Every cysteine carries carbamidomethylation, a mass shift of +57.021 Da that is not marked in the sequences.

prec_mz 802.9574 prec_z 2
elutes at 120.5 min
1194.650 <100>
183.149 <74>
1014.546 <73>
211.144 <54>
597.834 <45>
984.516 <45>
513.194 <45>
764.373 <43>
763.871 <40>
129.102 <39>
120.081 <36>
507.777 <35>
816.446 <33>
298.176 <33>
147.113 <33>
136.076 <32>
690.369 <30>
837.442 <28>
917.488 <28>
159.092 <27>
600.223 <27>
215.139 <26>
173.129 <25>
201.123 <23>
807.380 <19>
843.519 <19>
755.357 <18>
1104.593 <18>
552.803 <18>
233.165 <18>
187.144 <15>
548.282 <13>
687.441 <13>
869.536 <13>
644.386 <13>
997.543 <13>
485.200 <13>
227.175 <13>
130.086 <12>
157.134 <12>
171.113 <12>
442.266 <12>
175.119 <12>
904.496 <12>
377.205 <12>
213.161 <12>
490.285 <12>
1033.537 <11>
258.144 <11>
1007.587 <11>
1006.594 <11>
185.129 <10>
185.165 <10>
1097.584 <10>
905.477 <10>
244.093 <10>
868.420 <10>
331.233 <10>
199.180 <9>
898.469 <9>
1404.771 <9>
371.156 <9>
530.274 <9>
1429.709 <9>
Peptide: SLPLPLFSNLFTQK
Estimated confidence: firm, 99%
Elemental formula: C77H121N17O20 | Calculated monoisotopic mass: 1603.8974 Da | Mass error: +1.8 ppm | Matched intensity: 31% | Bonds covered: 7 of 13 | Protein match: Acyl-CoA dehydrogenase (BATR1942_02810, A0ABM5LUK9) | Location: 543-556 | Organism: Bacillus atrophaeus | Measured neutral mass: 1603.900 Da
What each peak is:
1194.650 <100> y10
183.149 <74> ?
1014.546 <73> ?
211.144 <54> ?
597.834 <45> y10++
984.516 <45> y8
513.194 <45> ?
764.373 <43> ?
763.871 <40> ?
129.102 <39> y1-H2O
120.081 <36> immonium F
507.777 <35> ?
816.446 <33> ?
298.176 <33> b3
147.113 <33> y1
136.076 <32> ?
690.369 <30> ?
837.442 <28> y7
917.488 <28> ?
159.092 <27> ?
600.223 <27> ?
215.139 <26> ?
173.129 <25> a2
201.123 <23> b2
807.380 <19> ?
843.519 <19> ?
755.357 <18> ?
1104.593 <18> ?
552.803 <18> ?
233.165 <18> ?
187.144 <15> ?
548.282 <13> ?
687.441 <13> ?
869.536 <13> ?
644.386 <13> ?
997.543 <13> ?
485.200 <13> ?
227.175 <13> ?
130.086 <12> y1-NH3
157.134 <12> ?
171.113 <12> ?
442.266 <12> ?
175.119 <12> ?
904.496 <12> ?
377.205 <12> ?
213.161 <12> ?
490.285 <12> ?
1033.537 <11> ?
258.144 <11> y2-NH3
1007.587 <11> ?
1006.594 <11> ?
185.129 <10> ?
185.165 <10> ?
1097.584 <10> y9
905.477 <10> ?
244.093 <10> ?
868.420 <10> ?
331.233 <10> ?
199.180 <9> ?
898.469 <9> ?
1404.771 <9> y12
371.156 <9> ?
530.274 <9> ?
1429.709 <9> ?

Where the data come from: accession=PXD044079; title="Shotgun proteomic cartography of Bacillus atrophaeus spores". The biological source of the sample is Bacillus atrophaeus ATCC 9372. Digestion: trypsin. What were the spectra measured on? Q Exactive HF.